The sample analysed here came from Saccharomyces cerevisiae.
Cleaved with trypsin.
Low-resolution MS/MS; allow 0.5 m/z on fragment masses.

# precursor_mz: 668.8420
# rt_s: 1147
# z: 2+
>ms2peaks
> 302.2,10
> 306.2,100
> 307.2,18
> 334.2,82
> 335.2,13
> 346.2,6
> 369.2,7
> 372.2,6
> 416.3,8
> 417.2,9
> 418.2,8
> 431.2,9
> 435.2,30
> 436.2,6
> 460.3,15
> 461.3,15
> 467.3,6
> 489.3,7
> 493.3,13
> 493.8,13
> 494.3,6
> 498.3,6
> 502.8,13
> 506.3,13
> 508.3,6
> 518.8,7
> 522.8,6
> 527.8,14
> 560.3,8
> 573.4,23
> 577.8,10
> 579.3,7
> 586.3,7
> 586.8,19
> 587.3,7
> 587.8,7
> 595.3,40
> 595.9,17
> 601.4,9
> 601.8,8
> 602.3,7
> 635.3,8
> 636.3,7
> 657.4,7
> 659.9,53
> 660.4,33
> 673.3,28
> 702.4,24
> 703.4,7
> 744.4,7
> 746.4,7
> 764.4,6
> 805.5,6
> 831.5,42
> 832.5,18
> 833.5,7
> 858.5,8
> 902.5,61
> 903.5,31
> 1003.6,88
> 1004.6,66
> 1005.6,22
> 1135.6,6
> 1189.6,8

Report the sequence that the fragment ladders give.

The precursor ion at m/z 668.8420 carries charge 2+, so its neutral mass is 1335.669 Da.

y ladder, read from the C-terminal end, beginning with water plus a proton (19.018):
y 460.3: +441.3 = a gap, not read here
y 573.4: +113.1 = L/I
y 702.4: +129.0 = E
y 831.5: +129.1 = E
y 902.5: +71.0 = A
y 1003.6: +101.1 = T
y 1189.6: +186.0 = W
From the final y ion to the whole peptide (MH+): 147.1 = F

In the b series, reading runs from the N-terminus and begins at a proton (1.007):
b2 334.2: +333.2 = perhaps F + W, or M(+15.99) + W (order unknown)
b3 435.2: +101.0 = T
b4 506.3: +71.1 = A
b5 635.3: +129.0 = E
b6 764.4: +129.1 = E

Sequence with mass gaps: FWTAEEL{441.3}. Read L as L or I.

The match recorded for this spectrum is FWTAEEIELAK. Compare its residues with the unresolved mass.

ELAK accounts for the 441.3 gap (calc. 441.259).
Peptide mass: 1335.671 Da (calculated).

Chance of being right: 0.99
Labelled peaks: 460.3 y4 | 573.4 y5 +I | 702.4 y6 +E | 831.5 y7 +E | 416.3 y7++ | 902.5 y8 +A | 1003.6 y9 +T | 1189.6 y10 +W | 595.3 y10++ | 334.2 b2 +FW | 435.2 b3 +T | 506.3 b4 +A | 635.3 b5 +E | 764.4 b6 +E | 493.3 y9-H2O++ | 586.3 y10-H2O++ | 417.2 b3-H2O | 489.3 b4-NH3 | 746.4 b6-H2O | 306.2 a2 | 659.9 precursor-H2O++ | 436.2 b3 M+1 | 703.4 y6 M+1 | 832.5 y7 M+1 | 903.5 y8 M+1 | 1004.6 y9 M+1